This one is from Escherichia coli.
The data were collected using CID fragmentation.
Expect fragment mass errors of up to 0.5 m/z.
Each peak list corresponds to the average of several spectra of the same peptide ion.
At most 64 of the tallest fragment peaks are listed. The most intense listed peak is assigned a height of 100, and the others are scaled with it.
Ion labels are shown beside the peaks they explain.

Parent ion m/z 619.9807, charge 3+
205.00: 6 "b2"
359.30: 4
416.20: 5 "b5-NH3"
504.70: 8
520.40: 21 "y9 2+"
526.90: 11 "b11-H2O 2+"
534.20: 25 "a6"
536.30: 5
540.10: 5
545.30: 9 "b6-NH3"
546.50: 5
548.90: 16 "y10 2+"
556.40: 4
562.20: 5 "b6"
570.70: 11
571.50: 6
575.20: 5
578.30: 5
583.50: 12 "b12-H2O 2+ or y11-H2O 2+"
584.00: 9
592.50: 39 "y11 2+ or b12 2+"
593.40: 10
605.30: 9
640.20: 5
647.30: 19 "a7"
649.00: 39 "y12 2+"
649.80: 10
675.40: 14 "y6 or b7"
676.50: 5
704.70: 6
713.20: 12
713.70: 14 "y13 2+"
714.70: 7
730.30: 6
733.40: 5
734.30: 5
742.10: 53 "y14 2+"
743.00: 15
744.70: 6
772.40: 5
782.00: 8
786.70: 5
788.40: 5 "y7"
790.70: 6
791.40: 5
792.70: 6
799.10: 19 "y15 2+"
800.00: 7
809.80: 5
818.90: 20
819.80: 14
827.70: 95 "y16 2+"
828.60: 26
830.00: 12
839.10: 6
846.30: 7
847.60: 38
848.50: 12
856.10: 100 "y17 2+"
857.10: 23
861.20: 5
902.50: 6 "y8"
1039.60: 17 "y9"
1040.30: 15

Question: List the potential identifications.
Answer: FGGNGELSGHNLGNLMLK (confidence 0.99)

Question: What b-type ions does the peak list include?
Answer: b2 and b6.

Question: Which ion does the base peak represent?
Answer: The peak at m/z 856.10 belongs to y17 2+, i.e. the last 17 residues (GGNGELSGHNLGNLMLK), charge 2+.

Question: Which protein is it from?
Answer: Putative gluconeogenesis factor (ybhK, P75767), residues 85 to 102.